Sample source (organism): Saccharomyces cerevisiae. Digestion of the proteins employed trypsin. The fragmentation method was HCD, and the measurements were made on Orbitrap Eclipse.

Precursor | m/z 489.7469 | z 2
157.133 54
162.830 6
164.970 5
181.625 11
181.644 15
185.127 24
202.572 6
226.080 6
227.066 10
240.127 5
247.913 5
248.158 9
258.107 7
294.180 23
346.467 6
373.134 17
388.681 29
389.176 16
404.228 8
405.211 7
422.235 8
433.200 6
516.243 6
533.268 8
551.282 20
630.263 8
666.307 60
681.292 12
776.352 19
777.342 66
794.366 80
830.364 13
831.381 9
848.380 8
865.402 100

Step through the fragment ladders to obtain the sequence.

From precursor m/z 489.7469 and charge 2+, the neutral mass comes to 977.479 Da.

With water plus a proton (19.018) as the starting point, the y ladder from the C-terminus reads:
y2 294.180: +275.162 = a mass that would fit F + K
y3 422.235: +128.055 = Q
y4 551.282: +129.047 = E
y5 666.307: +115.025 = D
y6 794.366: +128.059 = Q
y7 865.402: +71.036 = A
Delta mass, final y ion to intact peptide (MH+): 113.08 = L/I

The steps fix LAQDEQ(275.162 Da), where a mass stands for residues that they leave open. L is written for L/I.

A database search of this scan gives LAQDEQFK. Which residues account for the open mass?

FK weighs 275.163, for the gap of 275.162.
The peptide's calculated mass is 977.482 Da.

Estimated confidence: 99%
What each peak is: 865.402 [y7] | 794.366 [y6] | 777.342 [y6-NH3] | 666.307 [y5] | 157.133 [a2] | 388.681 [y6-H2O^2] | 185.127 [b2] | 294.180 [y2] | 551.282 [y4] | 776.352 [y6-H2O] | 373.134 [int(QDE)] | 389.176 [y6-NH3^2] | 404.228 [y3-H2O] | 422.235 [y3] | 848.380 [y7-NH3] | 533.268 [y4-H2O] | 258.107 [int(EQ)] | 405.211 [y3-NH3] | 433.200 [y7^2]